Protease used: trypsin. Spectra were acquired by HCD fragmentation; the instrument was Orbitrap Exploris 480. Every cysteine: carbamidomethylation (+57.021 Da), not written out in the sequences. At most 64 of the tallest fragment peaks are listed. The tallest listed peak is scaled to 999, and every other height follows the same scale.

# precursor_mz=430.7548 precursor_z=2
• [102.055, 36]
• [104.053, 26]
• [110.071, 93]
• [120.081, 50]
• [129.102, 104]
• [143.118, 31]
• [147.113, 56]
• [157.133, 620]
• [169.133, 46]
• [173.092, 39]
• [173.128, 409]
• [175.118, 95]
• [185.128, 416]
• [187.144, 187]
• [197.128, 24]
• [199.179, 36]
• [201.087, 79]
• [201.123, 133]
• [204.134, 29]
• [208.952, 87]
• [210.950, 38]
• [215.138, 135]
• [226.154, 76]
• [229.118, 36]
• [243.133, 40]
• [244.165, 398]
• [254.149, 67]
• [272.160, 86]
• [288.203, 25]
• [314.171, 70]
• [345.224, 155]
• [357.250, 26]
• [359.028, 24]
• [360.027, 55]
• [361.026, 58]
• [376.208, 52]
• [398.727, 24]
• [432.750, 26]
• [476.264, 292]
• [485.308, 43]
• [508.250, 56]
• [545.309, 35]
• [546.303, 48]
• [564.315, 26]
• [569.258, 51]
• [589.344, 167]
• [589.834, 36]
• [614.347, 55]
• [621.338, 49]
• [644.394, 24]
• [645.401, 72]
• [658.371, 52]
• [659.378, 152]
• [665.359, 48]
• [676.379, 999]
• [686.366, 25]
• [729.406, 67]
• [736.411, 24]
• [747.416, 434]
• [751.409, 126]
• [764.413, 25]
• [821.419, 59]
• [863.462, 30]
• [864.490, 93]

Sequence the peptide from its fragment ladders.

Charge 2+ and m/z 430.7548 put the neutral mass of the precursor at 859.495 Da.

y ions: C-terminus first, starting mass water plus a proton (19.018):
y1 175.118: +156.100 = R
y2 288.203: +113.085 = L/I
y3 345.224: +57.021 = G
y4 476.264: +131.040 = M
y5 589.344: +113.080 = L/I
y6 676.379: +87.035 = S
y7 747.416: +71.037 = A
Final y -> MH+: 113.09 = L/I

With a proton (1.007) as the starting point, the b ladder from the N-terminus reads:
b2 185.128: +184.121 = a gap that fits A + L/I (order open)
b3 272.160: +87.032 = S

The peptide LASLMGIR is the match, with a theoretical mass of 859.495 Da. The steps do not tell L from I, so the letters chosen there are not shown by the ladders.

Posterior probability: 0.99
Matched peaks: 175.118 y1+, 288.203 y2+, 345.224 y3+, 476.264 y4+, 589.344 y5+, 676.379 y6+, 747.416 y7+, 185.128 b2+, 272.160 b3+, 658.371 y6-H2O+, 729.406 y7-H2O+, 254.149 b3-H2O+, 157.133 a2+, 244.165 a3+, 173.128 int. SL-CO, 201.123 int. SL, 104.053 imm M
Probable second peptide in the scan: IAEILHEAGLPK, charge 3, m/z 430.92; its peaks: 147.113 y1+, 314.171 b3+, 357.250 y3+, 485.308 y5+, 614.347 y6+, 751.409 y7+, 864.490 y8+